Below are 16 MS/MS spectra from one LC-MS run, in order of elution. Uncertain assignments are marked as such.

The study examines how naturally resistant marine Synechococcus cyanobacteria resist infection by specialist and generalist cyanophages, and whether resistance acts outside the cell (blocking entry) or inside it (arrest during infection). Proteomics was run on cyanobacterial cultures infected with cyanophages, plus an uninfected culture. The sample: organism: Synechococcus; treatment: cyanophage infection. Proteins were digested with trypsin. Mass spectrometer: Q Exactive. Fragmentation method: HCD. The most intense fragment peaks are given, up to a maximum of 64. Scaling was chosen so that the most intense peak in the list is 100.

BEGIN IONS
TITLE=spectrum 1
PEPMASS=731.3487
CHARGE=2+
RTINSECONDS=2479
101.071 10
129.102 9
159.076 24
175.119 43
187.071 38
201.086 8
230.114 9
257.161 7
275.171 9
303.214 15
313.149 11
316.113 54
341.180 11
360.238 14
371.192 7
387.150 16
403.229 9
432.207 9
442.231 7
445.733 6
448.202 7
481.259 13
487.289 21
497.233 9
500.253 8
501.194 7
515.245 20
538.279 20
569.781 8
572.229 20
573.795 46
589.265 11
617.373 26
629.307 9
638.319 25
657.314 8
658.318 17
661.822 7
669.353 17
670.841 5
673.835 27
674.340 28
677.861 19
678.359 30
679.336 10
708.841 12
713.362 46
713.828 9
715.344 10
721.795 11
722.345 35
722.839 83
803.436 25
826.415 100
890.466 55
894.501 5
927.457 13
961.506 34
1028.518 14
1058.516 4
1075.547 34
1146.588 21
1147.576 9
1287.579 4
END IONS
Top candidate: DAEANASADK[Carbamidomethyl]EKR - uncertain; alternatively DAEANASADKEK[Carbamidomethyl]R - outside chance; alternatively DAEANASADKE[Carbamidomethyl]KR - outside chance
The site of the modification is ambiguous.
Matched peaks, assuming the first: y1 = 175.119, y2 = 303.214, y4 = 617.373, y6 = 803.436, y7 = 890.466, y7^2 = 445.733, y8 = 961.506, y8^2 = 481.259, y9 = 1075.547, y9^2 = 538.279, y10 = 1146.588, y10^2 = 573.795, y11^2 = 638.319, y12^2 = 673.835, b2 = 187.071, b3 = 316.113, b4 = 387.150, b5 = 501.194, b6 = 572.229, b12 = 1287.579, y9-NH3 = 1058.516, y11-H2O^2 = 629.307, a2 = 159.076, precursor-H2O^2 = 722.345, precursor-NH3^2 = 722.839, internal AE = 201.086, internal ASA = 230.114, y12^2 iso1 = 674.340

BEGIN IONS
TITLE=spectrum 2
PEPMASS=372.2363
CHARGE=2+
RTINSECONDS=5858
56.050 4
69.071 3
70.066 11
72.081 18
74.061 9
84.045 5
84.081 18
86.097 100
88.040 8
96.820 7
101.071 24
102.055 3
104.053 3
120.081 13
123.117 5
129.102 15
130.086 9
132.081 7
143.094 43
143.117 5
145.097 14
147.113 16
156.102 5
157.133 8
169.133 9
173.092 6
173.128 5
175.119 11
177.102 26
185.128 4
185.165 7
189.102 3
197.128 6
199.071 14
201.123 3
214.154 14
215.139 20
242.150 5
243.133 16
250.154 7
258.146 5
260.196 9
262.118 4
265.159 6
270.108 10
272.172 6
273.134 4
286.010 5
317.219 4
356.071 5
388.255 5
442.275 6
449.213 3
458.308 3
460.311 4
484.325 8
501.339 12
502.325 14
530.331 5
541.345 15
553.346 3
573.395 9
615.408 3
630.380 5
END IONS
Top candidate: LELAGIK - probable
Molecular formula: C34H62N8O10; Precursor error: -1.1 ppm; Order taken from the database: none
Matched peaks: y1 = 147.113, y2 = 260.196, y3 = 317.219, y4 = 388.255, y5 = 501.339, y6 = 630.380, b2 = 243.133, y1-H2O = 129.102, y1-NH3 = 130.086, a2 = 215.139, internal LAG = 242.150, E-H2O immonium = 84.045, K-NH3 immonium = 84.081, L/I immonium = 86.097, E immonium = 102.055

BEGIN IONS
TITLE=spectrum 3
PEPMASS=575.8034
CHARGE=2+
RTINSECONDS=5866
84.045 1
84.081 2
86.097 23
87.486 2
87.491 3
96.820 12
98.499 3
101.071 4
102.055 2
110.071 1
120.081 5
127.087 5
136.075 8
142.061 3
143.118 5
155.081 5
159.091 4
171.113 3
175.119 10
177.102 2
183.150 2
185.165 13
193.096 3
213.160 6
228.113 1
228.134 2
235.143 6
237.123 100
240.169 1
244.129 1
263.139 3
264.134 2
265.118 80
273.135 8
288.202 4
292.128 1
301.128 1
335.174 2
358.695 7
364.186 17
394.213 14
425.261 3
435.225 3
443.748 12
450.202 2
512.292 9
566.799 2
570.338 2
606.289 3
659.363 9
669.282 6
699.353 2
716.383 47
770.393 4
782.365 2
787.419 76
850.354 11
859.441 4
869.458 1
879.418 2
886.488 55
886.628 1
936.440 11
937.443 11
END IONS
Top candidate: TYVAGFSHLR - secure
Molecular formula: C53H79N15O14; Precursor error: -0.7 ppm; Order taken from the database: T1-Y2
Matched peaks: y1 = 175.119, y2 = 288.202, y3 = 425.261, y4 = 512.292, y5 = 659.363, y6 = 716.383, y6^2 = 358.695, y7 = 787.419, y7^2 = 394.213, y8 = 886.488, y8^2 = 443.748, b2 = 265.118, b3 = 364.186, b4 = 435.225, y6-NH3 = 699.353, y7-NH3 = 770.393, y8-NH3 = 869.458, a2 = 237.123, precursor-H2O^2 = 566.799, internal VA-CO = 143.118, internal VA = 171.113, internal VAG = 228.134, internal YV-CO = 235.143, internal YV = 263.139, internal GFS = 292.128, L/I immonium = 86.097, H immonium = 110.071, F immonium = 120.081, Y immonium = 136.075

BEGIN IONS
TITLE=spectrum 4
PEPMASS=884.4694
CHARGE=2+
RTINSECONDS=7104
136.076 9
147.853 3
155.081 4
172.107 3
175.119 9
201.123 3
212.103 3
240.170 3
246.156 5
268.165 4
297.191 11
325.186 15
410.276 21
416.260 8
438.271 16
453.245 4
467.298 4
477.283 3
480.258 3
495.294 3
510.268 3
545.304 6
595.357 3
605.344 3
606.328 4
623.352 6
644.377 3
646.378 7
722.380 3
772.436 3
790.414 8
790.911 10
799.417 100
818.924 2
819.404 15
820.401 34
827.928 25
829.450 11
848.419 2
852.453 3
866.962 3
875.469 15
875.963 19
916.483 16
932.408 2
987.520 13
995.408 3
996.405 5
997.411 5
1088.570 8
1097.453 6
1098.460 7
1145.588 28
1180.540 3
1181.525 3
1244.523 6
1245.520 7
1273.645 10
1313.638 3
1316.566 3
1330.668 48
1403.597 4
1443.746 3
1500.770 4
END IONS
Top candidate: IGPGIGQGTASGGAVEGIAR - secure
Molecular formula: C74H126N24O26; Precursor error: -1.8 ppm; Order taken from the database: G13-A14, G17-I18
Matched peaks: y1 = 175.119, y2 = 246.156, y4 = 416.260, y5 = 545.304, y6 = 644.377, y8 = 772.436, y9 = 829.450, y10 = 916.483, y11 = 987.520, y12 = 1088.570, y13 = 1145.588, y14 = 1273.645, y15 = 1330.668, y16 = 1443.746, y16^2 = 722.380, y17 = 1500.770, y18^2 = 799.417, y19^2 = 827.928, b3 = 268.165, b4 = 325.186, b5 = 438.271, b6 = 495.294, b7 = 623.352, b10 = 852.453, y15-NH3 = 1313.638, y18-H2O^2 = 790.414, y18-NH3^2 = 790.911, y19-H2O^2 = 818.924, b6-H2O = 477.283, b7-H2O = 605.344, b7-NH3 = 606.328, a3 = 240.170, a4 = 297.191, a5 = 410.276, a6 = 467.298, a7 = 595.357, precursor-H2O^2 = 875.469, precursor-NH3^2 = 875.963, internal GP = 155.081, internal GPG = 212.103, internal PGIGQ = 453.245, internal PGIGQG = 510.268

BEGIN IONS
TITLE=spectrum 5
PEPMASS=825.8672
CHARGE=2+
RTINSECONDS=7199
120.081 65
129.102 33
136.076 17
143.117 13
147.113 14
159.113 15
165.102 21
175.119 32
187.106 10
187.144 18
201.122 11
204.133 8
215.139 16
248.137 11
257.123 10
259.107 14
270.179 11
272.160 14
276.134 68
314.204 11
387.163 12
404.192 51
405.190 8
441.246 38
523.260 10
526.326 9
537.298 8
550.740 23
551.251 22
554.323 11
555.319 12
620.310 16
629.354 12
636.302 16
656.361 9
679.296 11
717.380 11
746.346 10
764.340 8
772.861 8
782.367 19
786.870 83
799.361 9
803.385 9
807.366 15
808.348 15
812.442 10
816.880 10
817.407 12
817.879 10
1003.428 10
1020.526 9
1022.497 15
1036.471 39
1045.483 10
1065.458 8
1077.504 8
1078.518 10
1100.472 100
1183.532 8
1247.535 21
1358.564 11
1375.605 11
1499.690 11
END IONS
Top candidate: FQQFPGM[Dioxidation]YPTM[Oxidation]AGK - probable
Molecular formula: C74H107N17O22S2; Precursor error: -1.2 ppm; Order taken from the database: F1-Q2, G6-Y8, T10-A12
Matched peaks: y1 = 147.113, y2 = 204.133, y5 = 523.260, y6 = 620.310, y9 = 1003.428, y10 = 1100.472, y10^2 = 550.740, y11 = 1247.535, y12 = 1375.605, b2 = 276.134, b3 = 404.192, b4 = 551.251, y1-H2O = 129.102, y2-NH3 = 187.106, y10-CH4SO = 1036.471, y12-H2O^2 = 679.296, b2-NH3 = 259.107, b3-NH3 = 387.163, b11-H2O = 1358.564, a2 = 248.137, internal QQ = 257.123, F immonium = 120.081, Y immonium = 136.076

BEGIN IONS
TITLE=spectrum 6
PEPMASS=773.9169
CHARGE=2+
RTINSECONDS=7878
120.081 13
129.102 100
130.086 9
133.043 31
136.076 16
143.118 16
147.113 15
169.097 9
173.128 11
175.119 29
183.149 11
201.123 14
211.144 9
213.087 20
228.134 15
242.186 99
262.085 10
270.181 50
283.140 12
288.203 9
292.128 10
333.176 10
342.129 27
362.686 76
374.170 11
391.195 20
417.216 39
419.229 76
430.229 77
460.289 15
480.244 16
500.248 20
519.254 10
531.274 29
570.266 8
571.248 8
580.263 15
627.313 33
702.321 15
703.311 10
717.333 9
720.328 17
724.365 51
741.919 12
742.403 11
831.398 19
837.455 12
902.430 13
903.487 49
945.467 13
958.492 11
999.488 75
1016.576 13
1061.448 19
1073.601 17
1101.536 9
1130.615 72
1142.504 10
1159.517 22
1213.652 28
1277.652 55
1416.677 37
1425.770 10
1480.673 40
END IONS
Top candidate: [Carbamidomethyl]-VLM[Oxidation]GGLEGSAVTAIR - favoured
Matched peaks: y1 = 175.119, y2 = 288.203, y4 = 460.289, y9 = 903.487, y10 = 1016.576, y11 = 1073.601, y12 = 1130.615, y13 = 1277.652, b2 = 270.181, b3 = 417.216, y13-CH4SO = 1213.652, a1 = 129.102, a2 = 242.186, precursor-CH4SO^2 = 741.919, internal GGL = 228.134, internal M[Oxidation]GG = 262.085

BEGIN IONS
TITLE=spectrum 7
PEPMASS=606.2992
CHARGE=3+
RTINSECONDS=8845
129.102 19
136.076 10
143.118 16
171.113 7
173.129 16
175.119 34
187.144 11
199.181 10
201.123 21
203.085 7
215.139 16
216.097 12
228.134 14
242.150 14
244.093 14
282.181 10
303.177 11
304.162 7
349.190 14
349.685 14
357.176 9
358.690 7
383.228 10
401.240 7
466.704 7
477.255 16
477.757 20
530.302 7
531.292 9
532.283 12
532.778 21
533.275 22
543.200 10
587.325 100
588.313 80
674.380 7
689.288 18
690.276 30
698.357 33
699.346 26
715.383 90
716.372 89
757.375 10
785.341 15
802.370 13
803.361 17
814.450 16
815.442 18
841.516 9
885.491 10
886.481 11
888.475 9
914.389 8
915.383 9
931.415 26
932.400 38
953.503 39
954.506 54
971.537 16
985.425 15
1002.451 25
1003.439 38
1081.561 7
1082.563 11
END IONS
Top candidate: FPSQNDLEAVQGNIQ[Deamidated]R - uncertain; alternatively FPSQNDLEAVQGN[Deamidated]IQR - uncertain
The site of the modification is ambiguous.
Matched peaks, assuming the first: y1 = 175.119, y2 = 304.162, y4 = 531.292, y5 = 588.313, y6 = 716.372, y6^2 = 358.690, y7 = 815.442, y8 = 886.481, b6 = 689.288, b7 = 802.370, b8 = 931.415, b9 = 1002.451, y6-NH3 = 699.346, b7-NH3 = 785.341, b8-NH3 = 914.389, b9-NH3 = 985.425, internal NIQ[Deamidated] = 357.176

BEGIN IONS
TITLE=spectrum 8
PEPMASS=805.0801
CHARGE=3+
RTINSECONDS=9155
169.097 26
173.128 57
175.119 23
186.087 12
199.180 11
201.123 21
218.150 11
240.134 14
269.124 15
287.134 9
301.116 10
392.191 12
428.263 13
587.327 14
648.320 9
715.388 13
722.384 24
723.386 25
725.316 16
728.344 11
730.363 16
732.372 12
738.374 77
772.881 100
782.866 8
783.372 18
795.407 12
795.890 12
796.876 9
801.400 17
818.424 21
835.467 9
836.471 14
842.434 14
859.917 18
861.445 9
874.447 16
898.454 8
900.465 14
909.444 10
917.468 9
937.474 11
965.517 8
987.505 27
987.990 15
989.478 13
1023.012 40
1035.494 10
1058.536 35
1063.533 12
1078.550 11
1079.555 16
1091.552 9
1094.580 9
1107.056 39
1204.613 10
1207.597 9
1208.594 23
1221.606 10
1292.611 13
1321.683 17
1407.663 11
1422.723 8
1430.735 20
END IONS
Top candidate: SIPAATFTH[Carbamidomethyl]PEISSVGLTEAEAK - outside chance
Matched peaks: y2 = 218.150, y6 = 648.320, y8 = 818.424, y11 = 1091.552, y14 = 1430.735, y19^2 = 1023.012, y20^2 = 1058.536, y21^2 = 1107.056, y21^3 = 738.374, b2 = 201.123, y8-NH3 = 801.400, y9-NH3 = 900.465, b17-H2O^2 = 874.447, a2 = 173.128, internal PAA = 240.134

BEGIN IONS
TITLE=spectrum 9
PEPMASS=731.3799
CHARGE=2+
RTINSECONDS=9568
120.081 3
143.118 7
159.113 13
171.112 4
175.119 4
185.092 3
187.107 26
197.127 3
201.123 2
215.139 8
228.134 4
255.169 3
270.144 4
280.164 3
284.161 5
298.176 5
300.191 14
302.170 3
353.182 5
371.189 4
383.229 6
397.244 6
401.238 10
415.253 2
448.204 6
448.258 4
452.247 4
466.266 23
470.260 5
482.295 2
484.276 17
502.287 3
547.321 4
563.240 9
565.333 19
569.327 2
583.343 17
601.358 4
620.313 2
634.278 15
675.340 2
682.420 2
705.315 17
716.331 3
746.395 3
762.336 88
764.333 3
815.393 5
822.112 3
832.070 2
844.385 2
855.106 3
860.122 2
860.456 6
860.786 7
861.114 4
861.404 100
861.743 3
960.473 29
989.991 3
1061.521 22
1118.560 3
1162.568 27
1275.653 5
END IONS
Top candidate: SVITTVVGAADS[Formyl]ASR - uncertain; alternatively SVITTVVGAADSAS[Formyl]R - uncertain
The site of the modification is ambiguous.
Matched peaks, assuming the first: y1 = 175.119, y5 = 563.240, y6 = 634.278, y7 = 705.315, y8 = 762.336, y9 = 861.404, y10 = 960.473, y11 = 1061.521, y12 = 1162.568, y13 = 1275.653, b2 = 187.107, b3 = 300.191, b4 = 401.238, b5 = 502.287, b6 = 601.358, y9-NH3 = 844.385, b4-H2O = 383.229, b5-H2O = 484.276, b6-H2O = 583.343, a2 = 159.113, internal IT-H2O = 197.127, internal TV = 201.123, internal IT = 215.139, internal VGA = 228.134, internal TTV-H2O = 284.161, internal TTV = 302.170, internal VITT = 415.253

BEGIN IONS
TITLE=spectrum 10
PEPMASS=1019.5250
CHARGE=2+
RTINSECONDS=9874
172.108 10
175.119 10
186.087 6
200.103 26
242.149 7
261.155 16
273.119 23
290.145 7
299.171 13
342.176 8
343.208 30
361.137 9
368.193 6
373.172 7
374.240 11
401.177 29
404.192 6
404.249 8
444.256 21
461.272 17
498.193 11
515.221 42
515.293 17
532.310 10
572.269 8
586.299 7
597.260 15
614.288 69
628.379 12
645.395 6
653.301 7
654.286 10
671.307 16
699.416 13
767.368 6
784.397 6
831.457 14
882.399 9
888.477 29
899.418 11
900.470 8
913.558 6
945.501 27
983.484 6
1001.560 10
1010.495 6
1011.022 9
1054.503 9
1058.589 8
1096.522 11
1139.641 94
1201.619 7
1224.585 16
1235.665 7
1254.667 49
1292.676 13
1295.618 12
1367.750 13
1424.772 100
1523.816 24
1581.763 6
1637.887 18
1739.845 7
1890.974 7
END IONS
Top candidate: unknown

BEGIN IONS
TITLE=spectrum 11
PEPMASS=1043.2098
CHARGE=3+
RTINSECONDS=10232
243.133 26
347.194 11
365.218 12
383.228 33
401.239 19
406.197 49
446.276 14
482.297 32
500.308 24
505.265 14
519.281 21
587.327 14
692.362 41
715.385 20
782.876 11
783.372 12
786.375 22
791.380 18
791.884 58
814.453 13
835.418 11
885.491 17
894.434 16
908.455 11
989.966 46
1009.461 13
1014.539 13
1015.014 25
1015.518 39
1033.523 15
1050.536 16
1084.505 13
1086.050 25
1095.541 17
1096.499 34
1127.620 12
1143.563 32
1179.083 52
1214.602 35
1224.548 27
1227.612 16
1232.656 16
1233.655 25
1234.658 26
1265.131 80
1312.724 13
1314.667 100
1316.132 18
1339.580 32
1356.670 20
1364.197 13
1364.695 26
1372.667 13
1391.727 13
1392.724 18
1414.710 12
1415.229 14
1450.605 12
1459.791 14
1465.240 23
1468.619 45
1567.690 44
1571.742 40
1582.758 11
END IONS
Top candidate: VVTTVVTAADAAGRFPSQNDLEAVQGNIQR - secure
Molecular formula: C133H219N41O46; Precursor error: +0.6 ppm; Order taken from the database: G13-R14, P16-D20, G26-R30
Matched peaks: y5 = 587.327, y6 = 715.385, y7 = 814.453, y8 = 885.491, y9 = 1014.539, y10 = 1127.620, y16^2 = 908.455, y18^2 = 1015.014, y19^2 = 1050.536, y20^2 = 1086.050, y21^2 = 1143.563, y22^2 = 1179.083, y23^2 = 1214.602, y24^2 = 1265.131, y25^2 = 1314.667, y26^2 = 1364.197, y27^2 = 1414.710, y28^2 = 1465.240, b4 = 401.239, b5 = 500.308, b14 = 1312.724, b15 = 1459.791, b4-H2O = 383.228, b5-H2O = 482.297, internal LE = 243.133, y18^2 iso1 = 1015.518, y26^2 iso1 = 1364.695

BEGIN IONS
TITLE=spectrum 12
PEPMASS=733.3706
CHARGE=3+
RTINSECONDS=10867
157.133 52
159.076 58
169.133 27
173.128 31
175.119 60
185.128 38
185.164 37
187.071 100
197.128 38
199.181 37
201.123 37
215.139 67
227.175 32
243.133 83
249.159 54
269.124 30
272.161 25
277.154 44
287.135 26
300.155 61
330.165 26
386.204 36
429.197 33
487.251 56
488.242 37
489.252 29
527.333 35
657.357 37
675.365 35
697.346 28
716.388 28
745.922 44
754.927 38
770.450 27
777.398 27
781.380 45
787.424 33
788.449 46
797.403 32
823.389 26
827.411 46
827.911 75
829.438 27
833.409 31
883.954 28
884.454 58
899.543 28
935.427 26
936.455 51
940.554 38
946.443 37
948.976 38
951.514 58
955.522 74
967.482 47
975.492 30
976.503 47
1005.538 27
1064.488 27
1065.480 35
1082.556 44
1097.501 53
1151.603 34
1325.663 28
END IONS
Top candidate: GELEITDLNQMYLDDGKLK with an M+3 precursor - probable
Molecular formula: C95H155N23O34S; Order taken from the database: G1-E2, T6-Q10, D14-K19
Matched peaks: y6 = 675.365, y7 = 788.449, y8 = 951.514, y9 = 1082.556, y14^2 = 827.411, y15^2 = 883.954, b2 = 187.071, b3 = 300.155, b4 = 429.197, y6-H2O = 657.357, a2 = 159.076, a3 = 272.161, internal ITD = 330.165, y14^2 iso1 = 827.911, y15^2 iso1 = 884.454

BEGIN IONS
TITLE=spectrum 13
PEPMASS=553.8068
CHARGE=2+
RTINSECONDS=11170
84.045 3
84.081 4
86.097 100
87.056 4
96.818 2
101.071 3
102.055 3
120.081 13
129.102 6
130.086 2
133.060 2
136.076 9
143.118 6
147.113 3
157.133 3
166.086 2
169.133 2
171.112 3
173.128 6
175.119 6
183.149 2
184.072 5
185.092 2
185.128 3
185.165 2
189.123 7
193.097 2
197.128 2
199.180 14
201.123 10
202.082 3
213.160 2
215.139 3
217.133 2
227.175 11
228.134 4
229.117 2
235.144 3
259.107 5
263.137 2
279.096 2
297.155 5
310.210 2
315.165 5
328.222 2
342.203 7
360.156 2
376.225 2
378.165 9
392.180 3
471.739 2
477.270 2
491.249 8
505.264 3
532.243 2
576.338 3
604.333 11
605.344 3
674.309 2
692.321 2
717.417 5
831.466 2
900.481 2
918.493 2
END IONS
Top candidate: LLDYVINSLG - secure
Molecular formula: C51H83N11O16; Precursor error: -2.6 ppm; Order taken from the database: L9-G10
Matched peaks: y2 = 189.123, b2 = 227.175, b3 = 342.203, b4 = 505.264, b5 = 604.333, b6 = 717.417, b7 = 831.466, b8 = 918.493, y2-H2O = 171.112, b8-H2O = 900.481, a2 = 199.180, a4 = 477.270, a5 = 576.338, internal SL-CO = 173.128, internal NS-H2O = 184.072, internal VI-CO = 185.165, internal SL = 201.123, internal NS = 202.082, internal VI = 213.160, internal IN = 228.134, internal LD = 229.117, internal YV-CO = 235.144, internal YV = 263.137, internal DY = 279.096, internal INS-H2O = 297.155, internal INS = 315.165, internal YVI = 376.225, internal DYV = 378.165, internal LDY = 392.180, internal LDYV = 491.249, L/I immonium = 86.097, N immonium = 87.056, Y immonium = 136.076

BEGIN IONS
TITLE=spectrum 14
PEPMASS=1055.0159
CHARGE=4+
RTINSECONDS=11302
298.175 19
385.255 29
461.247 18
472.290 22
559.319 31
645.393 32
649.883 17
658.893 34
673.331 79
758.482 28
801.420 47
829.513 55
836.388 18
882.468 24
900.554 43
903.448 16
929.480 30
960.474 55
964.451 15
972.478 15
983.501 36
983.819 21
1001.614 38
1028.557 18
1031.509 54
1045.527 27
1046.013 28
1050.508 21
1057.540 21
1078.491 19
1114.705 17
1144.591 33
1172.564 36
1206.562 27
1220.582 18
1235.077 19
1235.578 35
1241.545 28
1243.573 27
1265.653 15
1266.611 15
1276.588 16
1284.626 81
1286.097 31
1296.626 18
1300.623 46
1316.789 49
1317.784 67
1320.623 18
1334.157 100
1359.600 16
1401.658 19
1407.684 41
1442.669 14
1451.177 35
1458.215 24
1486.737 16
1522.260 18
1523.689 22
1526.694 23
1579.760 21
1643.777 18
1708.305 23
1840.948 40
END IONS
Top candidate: SGLDWTVIRPGGLSEDDGRAEAEGVVFTGADQQQNSSIPR with an M+2 precursor - probable
Molecular formula: C178H280N54O65; Order taken from the database: S1-R9, P10-D16, D17-E23, Q34-N35, I38-R40
Matched peaks: y3 = 385.255, y4 = 472.290, y5 = 559.319, y7 = 801.420, y8 = 929.480, y9 = 1057.540, y10 = 1172.564, y12 = 1300.623, y13 = 1401.658, y24^2 = 1266.611, b9 = 1028.557, b23^2 = 1206.562, b24^2 = 1235.077, b25^2 = 1284.626, b26^2 = 1334.157, b27^2 = 1407.684, b28^2 = 1458.215, b28^3 = 972.478, b29^2 = 1486.737, b30^2 = 1522.260, b31^2 = 1579.760, b32^2 = 1643.777, internal SIP = 298.175, b24^2 iso1 = 1235.578

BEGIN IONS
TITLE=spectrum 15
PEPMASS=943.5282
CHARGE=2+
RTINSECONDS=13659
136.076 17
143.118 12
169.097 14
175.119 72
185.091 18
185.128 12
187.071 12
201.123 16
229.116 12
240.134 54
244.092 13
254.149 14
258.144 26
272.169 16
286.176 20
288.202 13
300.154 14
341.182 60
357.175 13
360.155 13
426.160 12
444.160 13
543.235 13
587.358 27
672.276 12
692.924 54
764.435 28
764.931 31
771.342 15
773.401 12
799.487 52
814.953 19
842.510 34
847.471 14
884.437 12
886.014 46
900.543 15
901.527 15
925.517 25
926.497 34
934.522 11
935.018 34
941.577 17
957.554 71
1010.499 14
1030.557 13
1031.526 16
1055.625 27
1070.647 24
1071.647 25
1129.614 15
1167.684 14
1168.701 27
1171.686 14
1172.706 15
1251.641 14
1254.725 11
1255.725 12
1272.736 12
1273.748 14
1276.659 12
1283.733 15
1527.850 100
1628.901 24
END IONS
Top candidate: [Carbamidomethyl]-VTTPFDLNVAEAVLALR - uncertain
Matched peaks: y1 = 175.119, y2 = 288.202, y8 = 842.510, y9 = 941.577, y10 = 1055.625, y11 = 1168.701, y12 = 1283.733, y14 = 1527.850, y14^2 = 764.435, y15 = 1628.901, y15^2 = 814.953, b2 = 258.144, b2-H2O = 240.134, b3-H2O = 341.182, precursor-H2O^2 = 934.522, internal TTP = 300.154, internal PFD = 360.155, y14^2 iso1 = 764.931

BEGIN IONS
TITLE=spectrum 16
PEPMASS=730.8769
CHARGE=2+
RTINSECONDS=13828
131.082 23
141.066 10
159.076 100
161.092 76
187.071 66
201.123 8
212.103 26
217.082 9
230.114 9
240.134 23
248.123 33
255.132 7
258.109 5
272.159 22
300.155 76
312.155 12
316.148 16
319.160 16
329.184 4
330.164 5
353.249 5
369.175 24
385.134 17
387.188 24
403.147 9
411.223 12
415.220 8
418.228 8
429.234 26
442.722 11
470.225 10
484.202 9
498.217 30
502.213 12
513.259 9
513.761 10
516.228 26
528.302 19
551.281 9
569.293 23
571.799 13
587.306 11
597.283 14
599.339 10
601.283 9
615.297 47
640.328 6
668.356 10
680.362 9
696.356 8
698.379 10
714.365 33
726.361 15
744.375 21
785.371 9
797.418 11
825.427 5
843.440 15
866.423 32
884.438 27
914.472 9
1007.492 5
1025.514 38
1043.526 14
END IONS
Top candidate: DAISEVVS[Formyl]TLVASAA - uncertain; alternatively DAISEVVST[Formyl]LVASAA - outside chance
The site of the modification is ambiguous.
Matched peaks, assuming the first: y2 = 161.092, y3 = 248.123, y4 = 319.160, y5 = 418.228, b2 = 187.071, b3 = 300.155, b4 = 387.188, b5 = 516.228, b6 = 615.297, b7 = 714.365, b10 = 1043.526, y3-H2O = 230.114, b4-H2O = 369.175, b5-H2O = 498.217, b6-H2O = 597.283, b7-H2O = 696.356, b10-H2O = 1025.514, a2 = 159.076, a3 = 272.159, a6 = 587.306, internal IS = 201.123, internal SE = 217.082, internal ISE-H2O = 312.155, internal SEV = 316.148, internal VASA = 329.184, internal ISE = 330.164, internal SEVV = 415.220, internal ISEV = 429.234